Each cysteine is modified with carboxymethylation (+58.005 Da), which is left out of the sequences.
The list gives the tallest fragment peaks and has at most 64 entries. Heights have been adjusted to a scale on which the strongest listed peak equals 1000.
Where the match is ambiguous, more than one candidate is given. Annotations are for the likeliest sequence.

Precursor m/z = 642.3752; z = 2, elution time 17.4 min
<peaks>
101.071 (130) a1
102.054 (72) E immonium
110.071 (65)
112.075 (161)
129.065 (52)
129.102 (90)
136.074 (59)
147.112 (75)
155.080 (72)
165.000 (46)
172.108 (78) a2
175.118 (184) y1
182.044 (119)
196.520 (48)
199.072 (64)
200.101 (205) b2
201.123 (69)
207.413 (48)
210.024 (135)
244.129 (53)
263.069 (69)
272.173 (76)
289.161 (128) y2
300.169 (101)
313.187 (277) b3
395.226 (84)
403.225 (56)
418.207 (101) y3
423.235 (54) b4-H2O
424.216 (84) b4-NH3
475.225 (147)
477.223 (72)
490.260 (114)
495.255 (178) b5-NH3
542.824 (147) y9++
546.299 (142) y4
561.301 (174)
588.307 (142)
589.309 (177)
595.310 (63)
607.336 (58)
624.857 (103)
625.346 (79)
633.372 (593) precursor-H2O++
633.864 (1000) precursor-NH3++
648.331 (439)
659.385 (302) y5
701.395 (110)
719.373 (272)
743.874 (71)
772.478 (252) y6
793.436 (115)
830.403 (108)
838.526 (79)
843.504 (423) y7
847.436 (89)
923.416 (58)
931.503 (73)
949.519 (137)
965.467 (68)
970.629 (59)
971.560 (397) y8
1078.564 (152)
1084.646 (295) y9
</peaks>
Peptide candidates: {"QALQALLKENR": 0.99}
PTMs: none; Error: +0.1 ppm; Share of listed intensity explained: 53%; Bonds covered: 9 of 10; Protein's organism: Homo sapiens; Neutral mass: 1282.736 Da; Order not shown by the fragments: Q1-A2

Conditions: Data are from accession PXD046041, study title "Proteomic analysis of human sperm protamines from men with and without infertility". The biological source of the sample is Homo sapiens. Sample conditions: material: sperm; extract: acid-extracted protamines, gel bands of protamine 1 and 2. Peptides were generated by digestion with trypsin. For these measurements the instrument was Orbitrap Fusion Lumos.